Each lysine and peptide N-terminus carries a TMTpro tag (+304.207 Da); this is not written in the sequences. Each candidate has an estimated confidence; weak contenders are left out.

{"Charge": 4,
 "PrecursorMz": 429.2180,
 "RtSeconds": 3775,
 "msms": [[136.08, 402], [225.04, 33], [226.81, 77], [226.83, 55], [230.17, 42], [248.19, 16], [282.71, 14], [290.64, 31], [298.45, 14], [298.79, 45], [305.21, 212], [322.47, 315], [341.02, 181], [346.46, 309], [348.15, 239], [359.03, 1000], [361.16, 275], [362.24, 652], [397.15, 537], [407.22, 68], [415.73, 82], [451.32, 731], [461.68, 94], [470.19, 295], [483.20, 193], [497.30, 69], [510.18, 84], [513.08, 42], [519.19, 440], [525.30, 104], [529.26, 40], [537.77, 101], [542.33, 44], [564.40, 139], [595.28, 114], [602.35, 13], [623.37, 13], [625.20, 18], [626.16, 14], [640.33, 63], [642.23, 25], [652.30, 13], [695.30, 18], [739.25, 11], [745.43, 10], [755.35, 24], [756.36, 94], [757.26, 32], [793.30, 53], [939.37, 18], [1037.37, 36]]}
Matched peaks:
- 451.32: y1 +K
- 564.40: y2 +L
- 282.71: y2²⁺
- 537.77: y6²⁺
- 595.28: y7²⁺ +D
- 362.24: b1 +G
- 525.30: b2 +Y
- 640.33: b3 +D
- 793.30: b4 +D[+37.9469]
- 1037.37: b6 +ED
- 529.26: y6-NH3²⁺
- 497.30: a2
- 513.08: int(DD[+37.9469]ED)
- 136.08: imm Y
- 305.21: intact tag
Candidate: GYDDEDILK plus a calcium ion in place of two protons (+37.947 Da), site not determined (90%)
Measured neutral mass: 1712.843 Da

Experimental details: Protein digestion was performed with trypsin. Recorded on Orbitrap Fusion Lumos.